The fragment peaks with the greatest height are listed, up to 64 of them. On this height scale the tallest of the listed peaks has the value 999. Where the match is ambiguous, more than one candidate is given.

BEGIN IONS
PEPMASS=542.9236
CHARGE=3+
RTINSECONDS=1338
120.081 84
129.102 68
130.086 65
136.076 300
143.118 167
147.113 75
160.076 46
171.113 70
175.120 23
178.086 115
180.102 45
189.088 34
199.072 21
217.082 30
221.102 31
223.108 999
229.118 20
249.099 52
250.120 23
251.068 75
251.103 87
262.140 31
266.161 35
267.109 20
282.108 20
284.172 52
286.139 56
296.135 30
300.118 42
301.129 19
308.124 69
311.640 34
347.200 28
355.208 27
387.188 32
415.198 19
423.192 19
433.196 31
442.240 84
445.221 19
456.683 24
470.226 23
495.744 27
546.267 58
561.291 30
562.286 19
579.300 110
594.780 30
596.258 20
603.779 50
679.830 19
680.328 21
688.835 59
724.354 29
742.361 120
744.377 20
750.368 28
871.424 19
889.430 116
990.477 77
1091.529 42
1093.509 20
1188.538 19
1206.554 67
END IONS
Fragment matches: imm(F) = 120.08, y1-H2O = 129.10, y1-NH3 = 130.09, imm(Y) = 136.08, int. GL-CO = 143.12, y1 = 147.11, int. GL = 171.11, int. DT-CO = 189.09, int. DT-H2O = 199.07, int. DT = 217.08, a2 = 223.11, int. LD = 229.12, b2 = 251.10, y2-H2O = 266.16, y2 = 284.17, int. GLD = 286.14, int. HSA = 296.14, int. YH = 301.13, b3 = 308.12, y3 = 355.21, int. GLDT = 387.19, int. HSAH = 433.20, y4 = 442.24, y7^2+ = 445.22, y8^2+ = 495.74, y9^2+ = 546.27, y5-H2O = 561.29, y5 = 579.30, y10-H2O^2+ = 594.78, y10^2+ = 603.78, y12-H2O^2+ = 679.83, y12-H2O^2+ iso1 = 680.33, y12^2+ = 688.84, y6-H2O = 724.35, y6 = 742.36, y7-H2O = 871.42, y7 = 889.43, y8 = 990.48, y9 = 1091.53, y10-H2O = 1188.54, y10 = 1206.55
First choice: SYGLDTTFYHSAHK, probability 99%
Monoisotopic mass: 1625.7474 Da; Precursor error: +1.0 ppm; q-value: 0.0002; Precursor neutral mass: 1625.749 Da; Order not fixed by the main ion series: S1-Y2

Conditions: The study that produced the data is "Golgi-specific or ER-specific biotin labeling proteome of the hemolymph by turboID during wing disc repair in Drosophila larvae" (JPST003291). The biological material was derived from Drosophila melanogaster. The digesting enzyme was trypsin. Instrument and fragmentation method: Q Exactive, HCD.